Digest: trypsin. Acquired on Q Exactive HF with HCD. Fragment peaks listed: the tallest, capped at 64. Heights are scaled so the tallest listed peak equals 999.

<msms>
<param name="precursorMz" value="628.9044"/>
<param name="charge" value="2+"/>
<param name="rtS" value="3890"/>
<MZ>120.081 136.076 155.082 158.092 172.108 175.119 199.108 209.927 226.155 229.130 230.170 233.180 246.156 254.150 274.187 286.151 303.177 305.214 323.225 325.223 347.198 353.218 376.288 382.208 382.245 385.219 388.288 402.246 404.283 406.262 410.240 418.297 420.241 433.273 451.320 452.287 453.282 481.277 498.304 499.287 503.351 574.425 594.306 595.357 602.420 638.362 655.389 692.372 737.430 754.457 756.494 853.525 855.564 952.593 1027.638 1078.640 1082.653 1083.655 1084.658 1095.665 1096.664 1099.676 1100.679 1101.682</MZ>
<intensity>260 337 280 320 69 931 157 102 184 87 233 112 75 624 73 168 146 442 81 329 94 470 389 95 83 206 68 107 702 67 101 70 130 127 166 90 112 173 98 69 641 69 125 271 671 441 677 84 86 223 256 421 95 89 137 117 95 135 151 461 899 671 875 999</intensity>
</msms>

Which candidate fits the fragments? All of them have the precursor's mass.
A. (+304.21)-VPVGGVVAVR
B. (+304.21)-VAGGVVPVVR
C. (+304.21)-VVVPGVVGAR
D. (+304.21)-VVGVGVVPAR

Answer: C, (+304.21)-VVVPGVVGAR. Count the b and y ions that match: 4 for A, 4 for B, 12 for C and 6 for D.

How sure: 99%
Matched peaks:
175.119	y1+
404.283	b1+
655.389	y7+
602.420	b3+
503.351	b2+
254.150	internal VPG
353.218	internal VVPG
305.214	whole tag
638.362	y7-NH3+
853.525	y9+
376.288	a1+
158.092	y1-NH3+
756.494	b5+
754.457	y8+
385.219	y4-NH3+
481.277	internal PGVVGA
286.151	y3-NH3+
303.177	y3+
402.246	y4+
410.240	internal PGVVG
855.564	b6+
229.130	y2-NH3+
737.430	y8-NH3+
246.156	y2+
574.425	a3+